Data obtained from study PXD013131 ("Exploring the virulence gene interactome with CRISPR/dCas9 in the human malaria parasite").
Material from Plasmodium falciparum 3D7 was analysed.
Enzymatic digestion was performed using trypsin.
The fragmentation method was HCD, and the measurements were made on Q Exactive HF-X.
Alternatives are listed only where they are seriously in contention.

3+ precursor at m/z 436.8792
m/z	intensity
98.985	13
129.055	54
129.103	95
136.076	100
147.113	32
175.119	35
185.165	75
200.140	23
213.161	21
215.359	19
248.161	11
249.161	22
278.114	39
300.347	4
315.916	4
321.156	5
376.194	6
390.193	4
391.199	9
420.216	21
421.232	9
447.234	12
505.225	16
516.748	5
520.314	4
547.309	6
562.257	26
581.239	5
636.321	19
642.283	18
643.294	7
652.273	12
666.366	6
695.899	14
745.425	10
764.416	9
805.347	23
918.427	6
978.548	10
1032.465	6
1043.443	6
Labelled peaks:
147.113 → y1
390.193 → y3
505.225 → y4
642.283 → y5
805.347 → y6
918.427 → y7
1032.465 → y8
516.748 → y8(2+)
391.199 → b3
129.103 → y1-H2O
249.161 → a2
136.076 → imm Y
Best hit: IYNIYHDNEK (99%)
Modified residues: none | Chemical formula: C59H85N15O19 | Mass error: +0.9 ppm | Matched intensity: 41% | Backbone bonds with an ion: 7 of 9 | Protein: RNA-binding protein, putative (PF3D7_0929200, C0H570) | Organism: Plasmodium falciparum | Observed mass: 1307.616 Da